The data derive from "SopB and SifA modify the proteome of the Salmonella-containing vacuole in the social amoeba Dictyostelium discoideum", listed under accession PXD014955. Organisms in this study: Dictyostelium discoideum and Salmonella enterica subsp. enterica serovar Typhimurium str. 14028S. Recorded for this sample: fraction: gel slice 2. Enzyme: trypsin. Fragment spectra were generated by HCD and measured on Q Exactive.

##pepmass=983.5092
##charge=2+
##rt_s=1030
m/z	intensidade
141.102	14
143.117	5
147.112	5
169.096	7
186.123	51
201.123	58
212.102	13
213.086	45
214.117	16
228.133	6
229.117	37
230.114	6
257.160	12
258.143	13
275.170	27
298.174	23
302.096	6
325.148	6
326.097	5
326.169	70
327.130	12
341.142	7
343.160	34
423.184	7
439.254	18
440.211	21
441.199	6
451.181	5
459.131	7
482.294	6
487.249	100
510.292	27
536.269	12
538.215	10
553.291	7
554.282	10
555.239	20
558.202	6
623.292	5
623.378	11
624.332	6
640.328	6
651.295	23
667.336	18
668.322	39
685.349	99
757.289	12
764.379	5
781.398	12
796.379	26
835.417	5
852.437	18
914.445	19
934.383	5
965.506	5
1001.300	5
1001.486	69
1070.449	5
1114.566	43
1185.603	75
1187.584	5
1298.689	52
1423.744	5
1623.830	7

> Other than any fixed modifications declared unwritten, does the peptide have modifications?
No modification to report.

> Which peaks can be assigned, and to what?
147.11 (y1+), 275.17 (y2+), 487.25 (y4+), 685.35 (y6+), 1001.49 (y9+), 1114.57 (y10+), 1185.60 (y11+), 1298.69 (y12+), 229.12 (b2+), 343.16 (b3+), 440.21 (b4+), 555.24 (b5+), 668.32 (b6+), 781.40 (b7+), 852.44 (b8+), 257.16 (y2-H2O+), 258.14 (y2-NH3+), 667.34 (y6-H2O+), 796.38 (y7-NH3+), 325.15 (b3-H2O+), 423.18 (b4-NH3+), 538.22 (b5-NH3+), 651.30 (b6-NH3+), 764.38 (b7-NH3+), 835.42 (b8-NH3+), 201.12 (a2+), 640.33 (a6+), 212.10 (int. NP), 213.09 (int. PD), 228.13 (int. LN), 230.11 (int. TQ), 326.17 (int. PDI), 327.13 (int. NPD), 341.14 (int. PDQ), 439.25 (int. PDII), 510.29 (int. PDIIA)

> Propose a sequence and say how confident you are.
* DLNPDIIAISTQPTPDQK (confidence 99%)